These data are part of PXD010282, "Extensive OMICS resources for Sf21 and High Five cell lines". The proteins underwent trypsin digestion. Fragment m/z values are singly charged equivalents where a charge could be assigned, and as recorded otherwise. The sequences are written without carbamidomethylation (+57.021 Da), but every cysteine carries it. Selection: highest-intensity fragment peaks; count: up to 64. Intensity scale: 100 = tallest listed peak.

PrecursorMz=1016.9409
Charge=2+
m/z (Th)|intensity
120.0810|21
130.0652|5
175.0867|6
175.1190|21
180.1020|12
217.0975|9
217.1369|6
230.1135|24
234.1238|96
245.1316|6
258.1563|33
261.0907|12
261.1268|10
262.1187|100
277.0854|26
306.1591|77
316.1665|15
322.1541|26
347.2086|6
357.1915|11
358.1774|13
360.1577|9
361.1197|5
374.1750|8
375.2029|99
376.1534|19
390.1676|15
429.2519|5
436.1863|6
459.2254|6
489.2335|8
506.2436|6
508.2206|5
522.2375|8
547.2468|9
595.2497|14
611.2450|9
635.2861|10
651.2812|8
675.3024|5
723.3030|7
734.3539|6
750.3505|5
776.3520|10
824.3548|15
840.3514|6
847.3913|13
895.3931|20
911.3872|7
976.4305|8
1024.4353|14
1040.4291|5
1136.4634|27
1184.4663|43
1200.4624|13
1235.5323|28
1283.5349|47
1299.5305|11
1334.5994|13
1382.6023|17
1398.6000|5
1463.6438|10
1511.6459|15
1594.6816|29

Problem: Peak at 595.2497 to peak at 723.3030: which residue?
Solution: The gap comes to 128.0533. The residue that fits is glutamine (Q), residue mass 128.0586.

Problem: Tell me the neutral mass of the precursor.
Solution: The neutral mass is 2031.867 Da, from (m/z − 1.00728) × 2.

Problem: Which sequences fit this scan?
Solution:
1. NFIM(+15.99)EVVCEATQSSDMR [near certain, 99%]

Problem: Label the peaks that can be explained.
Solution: 120.0810 -> imm F, 175.1190 -> y1, 230.1135 -> internal-TQ, 234.1238 -> a2, 261.1268 -> internal-IM(+15.99), 262.1187 -> b2, 277.0854 -> internal-M(+15.99)E, 306.1591 -> y2, 347.2086 -> a3, 357.1915 -> b3-H2O, 358.1774 -> b3-NH3, 361.1197 -> internal-CEA, 375.2029 -> b3, 376.1534 -> internal-M(+15.99)EV, 390.1676 -> internal-IM(+15.99)E, 508.2206 -> y4, 522.2375 -> b4, 595.2497 -> y5, 651.2812 -> b5, 723.3030 -> y6, 750.3505 -> b6, 824.3548 -> y7, 895.3931 -> y8, 1024.4353 -> y9, 1184.4663 -> y10, 1283.5349 -> y11, 1382.6023 -> y12, 1511.6459 -> y13, 1594.6816 -> b14-H2O